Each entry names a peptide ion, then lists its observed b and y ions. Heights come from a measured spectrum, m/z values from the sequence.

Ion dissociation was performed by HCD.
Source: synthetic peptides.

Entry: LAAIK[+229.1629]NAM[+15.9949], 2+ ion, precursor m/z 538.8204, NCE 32
166.053 = 999 (y1); 185.128 = 729 (b2); 237.090 = 350 (y2); 256.166 = 569 (b3); 351.133 = 190 (y3); 411.241 = 80 (y5++);
446.760 = 260 (y6++); 456.297 = 110 (b7++); 482.278 = 70 (y7++); 708.391 = 899 (y4); 726.508 = 490 (b5); 821.475 = 320 (y5);
840.550 = 310 (b6); 892.512 = 430 (y6); 911.588 = 220 (b7); 963.549 = 110 (y7)

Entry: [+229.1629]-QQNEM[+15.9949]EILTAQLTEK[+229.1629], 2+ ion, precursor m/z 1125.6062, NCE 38
358.229 = 869 (b1); 376.276 = 999 (y1); 486.287 = 500 (b2); 505.318 = 470 (y2); 600.330 = 420 (b3); 606.366 = 629 (y3);
719.450 = 420 (y4); 729.373 = 569 (b4); 847.509 = 300 (y5); 876.408 = 50 (b5); 918.546 = 350 (y6); 1005.451 = 190 (b6);
1019.593 = 350 (y7); 1118.535 = 120 (b7); 1132.677 = 290 (y8); 1231.619 = 50 (b8); 1245.762 = 110 (y9); 1374.804 = 50 (y10)

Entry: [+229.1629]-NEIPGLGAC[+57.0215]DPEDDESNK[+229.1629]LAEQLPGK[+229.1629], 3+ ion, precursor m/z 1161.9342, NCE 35
344.213 = 140 (b1); 376.276 = 120 (y1); 433.297 = 40 (y2); 473.256 = 999 (b2); 530.350 = 839 (y3); 586.340 = 779 (b3);
643.434 = 140 (y4); 683.393 = 30 (b4); 721.461 = 30 (y9++); 740.414 = 80 (b5); 771.493 = 80 (y5); 778.482 = 30 (y10++);
821.998 = 50 (y11++); 853.498 = 100 (b6); 886.520 = 110 (y12++); 900.535 = 90 (y6); 910.520 = 50 (b7); 944.033 = 110 (y13++);
971.572 = 120 (y7); 981.557 = 40 (b8); 1001.547 = 50 (y14++); 1084.656 = 70 (y8); 1114.594 = 360 (y16++); 1141.587 = 20 (b9);
1172.108 = 20 (y17++); 1200.573 = 20 (b18++); 1252.123 = 30 (y18++); 1256.614 = 250 (b10); 1257.115 = 10 (b19++); 1287.641 = 10 (y19++);
1292.634 = 20 (b20++); 1316.152 = 30 (y20++); 1357.155 = 30 (b21++); 1372.694 = 20 (y21++); 1421.184 = 30 (b22++); 1449.731 = 130 (y23++);
1477.726 = 30 (b23++); 1597.737 = 20 (b13); 1712.764 = 30 (b14); 1887.059 = 20 (y13)

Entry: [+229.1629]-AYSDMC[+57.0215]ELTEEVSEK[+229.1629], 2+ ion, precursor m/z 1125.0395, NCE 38
301.207 = 549 (b1); 376.276 = 679 (y1); 464.271 = 300 (b2); 505.318 = 200 (y2); 551.303 = 150 (b3); 592.350 = 829 (y3);
666.330 = 999 (b4); 691.419 = 350 (y4); 797.370 = 230 (b5); 820.461 = 220 (y5); 949.504 = 140 (y6); 957.401 = 230 (b6);
1050.552 = 310 (y7); 1086.443 = 330 (b7); 1199.527 = 190 (b8); 1429.618 = 110 (b10); 1558.660 = 160 (b11)

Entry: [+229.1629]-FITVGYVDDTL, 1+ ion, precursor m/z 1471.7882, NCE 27
377.239 = 300 (b1); 490.323 = 549 (b2); 591.370 = 509 (b3); 690.439 = 999 (b4); 747.460 = 430 (b5); 910.524 = 809 (b6);
1009.592 = 759 (b7); 1124.619 = 679 (b8); 1239.646 = 879 (b9); 1340.694 = 360 (b10)

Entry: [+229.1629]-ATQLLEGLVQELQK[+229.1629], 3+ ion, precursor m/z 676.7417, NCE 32
252.671 = 30 (y2++); 309.213 = 40 (y3++); 376.276 = 629 (y1); 402.255 = 20 (b2); 437.763 = 50 (y5++); 487.298 = 170 (y6++);
504.334 = 899 (y2); 530.314 = 150 (b3); 617.418 = 649 (y3); 643.398 = 460 (b4); 746.461 = 490 (y4); 756.482 = 260 (b5);
874.520 = 579 (y5); 885.524 = 230 (b6); 942.546 = 999 (b7); 973.588 = 160 (y6); 1055.630 = 519 (b8); 1143.693 = 30 (y8);
1154.698 = 270 (b9); 1272.736 = 10 (y9); 1282.757 = 20 (b10); 1411.799 = 20 (b11)